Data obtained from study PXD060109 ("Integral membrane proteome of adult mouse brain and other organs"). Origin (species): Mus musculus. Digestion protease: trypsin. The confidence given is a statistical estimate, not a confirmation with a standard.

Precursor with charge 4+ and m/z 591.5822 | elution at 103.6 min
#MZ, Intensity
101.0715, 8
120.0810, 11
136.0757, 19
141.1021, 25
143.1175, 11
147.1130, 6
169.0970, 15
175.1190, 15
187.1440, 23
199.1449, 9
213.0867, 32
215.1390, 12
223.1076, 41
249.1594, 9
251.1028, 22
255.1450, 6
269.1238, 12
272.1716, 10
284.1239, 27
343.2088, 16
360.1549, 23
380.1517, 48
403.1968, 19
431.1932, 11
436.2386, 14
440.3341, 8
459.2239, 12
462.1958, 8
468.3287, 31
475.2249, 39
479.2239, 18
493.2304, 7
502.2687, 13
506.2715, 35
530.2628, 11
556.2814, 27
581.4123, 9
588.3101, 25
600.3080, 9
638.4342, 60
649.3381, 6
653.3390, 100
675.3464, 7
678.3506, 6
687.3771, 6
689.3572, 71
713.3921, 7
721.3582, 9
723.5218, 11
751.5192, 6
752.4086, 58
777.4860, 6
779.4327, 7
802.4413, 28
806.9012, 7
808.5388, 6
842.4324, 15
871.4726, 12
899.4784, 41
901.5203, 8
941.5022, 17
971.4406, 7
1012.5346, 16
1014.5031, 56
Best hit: RVIVIGIGNSGGDLAVEISH(cam)TAK - 70% / none of these - 30%
Peaks accounted for: 120.0810 b2-NH3^2+; 147.1130 y1; 440.3341 a4; 468.3287 b4; 581.4123 b5; 600.3080 y5; 638.4342 b6; 649.3381 y12^2+; 713.3921 y6; 721.3582 y14^2+; 723.5218 a7; 751.5192 b7; 806.9012 y16^2+; 808.5388 b8; 842.4324 y7; 941.5022 y8; 1012.5346 y9